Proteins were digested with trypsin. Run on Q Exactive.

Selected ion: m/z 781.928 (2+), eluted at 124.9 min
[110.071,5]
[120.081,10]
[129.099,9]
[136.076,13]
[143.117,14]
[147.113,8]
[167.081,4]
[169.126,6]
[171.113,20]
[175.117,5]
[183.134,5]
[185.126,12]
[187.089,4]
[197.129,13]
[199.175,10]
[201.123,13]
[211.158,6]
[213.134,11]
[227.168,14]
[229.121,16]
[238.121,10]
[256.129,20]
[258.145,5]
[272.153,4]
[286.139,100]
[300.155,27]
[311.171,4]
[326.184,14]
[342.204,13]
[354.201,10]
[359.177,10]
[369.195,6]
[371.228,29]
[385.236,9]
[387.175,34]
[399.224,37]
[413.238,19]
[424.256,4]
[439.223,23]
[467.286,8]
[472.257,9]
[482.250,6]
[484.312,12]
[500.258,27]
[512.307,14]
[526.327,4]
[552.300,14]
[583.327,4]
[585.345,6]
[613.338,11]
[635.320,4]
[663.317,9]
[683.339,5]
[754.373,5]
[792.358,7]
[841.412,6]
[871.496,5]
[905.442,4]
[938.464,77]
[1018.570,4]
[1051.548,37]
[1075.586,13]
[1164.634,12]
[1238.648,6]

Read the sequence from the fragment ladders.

The precursor's neutral mass is 1561.841 Da, given m/z 781.928 and charge 2+.

From a start of water plus a proton (19.018), the y ions read from the C-terminal end:
y1 147.113: +128.095 = K
y3 439.223: +292.110 = a gap that could be E + Y
y4 552.300: +113.077 = L/I
y5 683.339: +131.039 = M
y6 754.373: +71.034 = A
y7 841.412: +87.039 = S
y8 938.464: +97.052 = P
y9 1051.548: +113.084 = L/I
y10 1164.634: +113.086 = L/I
Between the last y ion and the whole peptide (MH+): 398.21 = an unresolved gap

b ladder from the N-terminus, baseline proton = 1.007:
b2 171.113: +170.106 = a gap that could be A + V, or G + L/I
b3 286.139: +115.026 = D
b4 399.224: +113.085 = L/I
b5 512.307: +113.083 = L/I

Partial sequence: [170.106 Da]DLLLPSAML[292.110 Da]K. Any L could be I.

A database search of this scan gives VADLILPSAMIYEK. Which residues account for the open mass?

VA weighs 170.106, for the gap of 170.106.
YE weighs 292.106, for the gap of 292.110.
The whole peptide comes to 1561.843 Da, against 1561.841 measured.

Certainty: 99%
Ions assigned: y1 147.113, y3 439.223, y4 552.300, y5 683.339, y6 754.373, y7 841.412, y8 938.464, y9 1051.548, y10 1164.634, b2 171.113, b3 286.139, b4 399.224, b5 512.307, a2 143.117, a3 258.145, a4 371.228, a5 484.312, int PSA-H2O 238.121, int PSA 256.129, int ADL 300.155, int DLI 342.204, int ADLI 413.238, int PSAMIY 663.317, Imm-Y 136.076